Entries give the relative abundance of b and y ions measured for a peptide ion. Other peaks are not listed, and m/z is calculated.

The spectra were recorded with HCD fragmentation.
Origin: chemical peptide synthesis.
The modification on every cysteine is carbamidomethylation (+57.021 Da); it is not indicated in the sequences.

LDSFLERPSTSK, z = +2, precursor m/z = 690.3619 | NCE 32
```text
(147.113 0.196) "y1"
(229.118 0.494) "b2"
(234.145 0.230) "y2"
(316.150 0.299) "b3"
(335.193 0.065) "y3"
(402.714 0.007) "y7^2"
(422.225 0.031) "y4"
(459.256 0.071) "y8^2"
(463.219 0.097) "b4"
(519.277 0.263) "y5"
(523.269 0.005) "b9^2"
(532.790 0.168) "y9^2"
(573.793 0.007) "b10^2"
(576.303 1.000) "b5"
(576.306 1.000) "y10^2"
(617.309 0.012) "b11^2"
(633.820 0.385) "y11^2"
(675.378 0.312) "y6"
(705.345 0.017) "b6"
(804.421 0.517) "y7"
(861.446 0.154) "b7"
(917.505 0.598) "y8"
(958.499 0.013) "b8"
(1045.531 0.045) "b9"
(1064.573 0.244) "y9"
(1146.579 0.073) "b10"
(1151.605 0.401) "y10"
(1233.611 0.084) "b11"
(1266.632 0.239) "y11"
```

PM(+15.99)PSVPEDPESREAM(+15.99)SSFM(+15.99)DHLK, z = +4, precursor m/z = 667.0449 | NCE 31
```text
(147.113 0.320) "y1"
(245.095 1.000) "b2"
(260.197 0.083) "y2"
(397.256 0.112) "y3"
(403.697 0.074) "y6^2"
(429.180 0.124) "b4"
(447.213 0.067) "y7^2"
(528.249 0.881) "b5"
(599.603 0.852) "y15^3"
(637.945 0.079) "y16^3"
(659.318 0.141) "y5"
(669.803 0.096) "b12^2"
(713.310 0.343) "y18^3"
(754.344 0.140) "b7"
(785.853 0.235) "y13^2"
(806.387 0.197) "y6"
(807.695 0.075) "y21^3"
(850.374 0.207) "y14^2"
(893.419 0.126) "y7"
(898.901 0.771) "y15^2"
(956.414 0.207) "y16^2"
(980.451 0.071) "y8"
(1020.935 0.065) "y17^2"
(1069.462 0.208) "y18^2"
```

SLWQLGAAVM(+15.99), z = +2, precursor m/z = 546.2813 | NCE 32
```text
(166.053 1.000) "y1"
(201.123 0.119) "b2"
(265.122 0.319) "y2"
(336.159 0.077) "y3"
(387.203 0.057) "b3"
(407.196 0.018) "y4"
(464.217 0.056) "y5"
(515.261 0.069) "b4"
(577.301 0.063) "y6"
(628.345 0.050) "b5"
(756.404 0.049) "b7"
(827.441 0.059) "b8"
```